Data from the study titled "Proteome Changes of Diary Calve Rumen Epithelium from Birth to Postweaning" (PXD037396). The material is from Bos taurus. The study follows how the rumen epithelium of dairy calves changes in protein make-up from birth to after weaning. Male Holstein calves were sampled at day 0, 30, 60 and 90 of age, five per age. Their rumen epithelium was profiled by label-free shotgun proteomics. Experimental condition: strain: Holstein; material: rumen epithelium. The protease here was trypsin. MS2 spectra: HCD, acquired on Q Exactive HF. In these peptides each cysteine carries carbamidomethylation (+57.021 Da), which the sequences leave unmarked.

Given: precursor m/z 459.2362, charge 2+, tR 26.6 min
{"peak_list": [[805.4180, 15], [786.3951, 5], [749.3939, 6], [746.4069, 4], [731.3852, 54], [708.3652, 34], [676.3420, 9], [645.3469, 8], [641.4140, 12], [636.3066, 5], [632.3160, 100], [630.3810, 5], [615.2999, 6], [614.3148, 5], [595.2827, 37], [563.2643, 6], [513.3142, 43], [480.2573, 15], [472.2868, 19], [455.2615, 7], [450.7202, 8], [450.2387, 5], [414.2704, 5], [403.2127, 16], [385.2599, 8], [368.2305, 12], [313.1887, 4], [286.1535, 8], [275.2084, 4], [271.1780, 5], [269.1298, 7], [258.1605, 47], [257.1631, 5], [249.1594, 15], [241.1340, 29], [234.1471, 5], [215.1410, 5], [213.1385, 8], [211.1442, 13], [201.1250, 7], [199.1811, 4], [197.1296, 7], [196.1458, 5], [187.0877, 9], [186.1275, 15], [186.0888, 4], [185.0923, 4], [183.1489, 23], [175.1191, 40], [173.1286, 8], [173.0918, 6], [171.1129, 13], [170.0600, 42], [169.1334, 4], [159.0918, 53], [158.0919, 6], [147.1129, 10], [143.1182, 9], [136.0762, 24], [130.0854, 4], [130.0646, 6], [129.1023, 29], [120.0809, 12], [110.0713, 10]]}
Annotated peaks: y5 = 632.3160 | y6 = 731.3852 | imm(W) = 159.0918 | a2 = 258.1605 | y1 = 175.1191 | y4 = 472.2868 | y3-NH3 = 368.2305 | y3 = 385.2599 | prec-NH3++ = 450.7202 | b2 = 286.1535 | y4-NH3 = 455.2615 | y5-NH3 = 615.2999 | y1-NH3 = 158.0919 | y5-H2O = 614.3148 | y2-NH3 = 271.1780
Candidate peptides:
* WVCSPLR: 0.99
Modified residues: only the fixed ones | Formula: C41H64N12O10S | Monoisotopic mass: 916.4589 Da | Matched intensity: 39% | Bond coverage: 5 of 6 | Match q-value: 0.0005 | From protein: Fatty acid synthase (FASN, Q71SP7) | Organism: Bos taurus | Residues the ladder does not order: P5-L6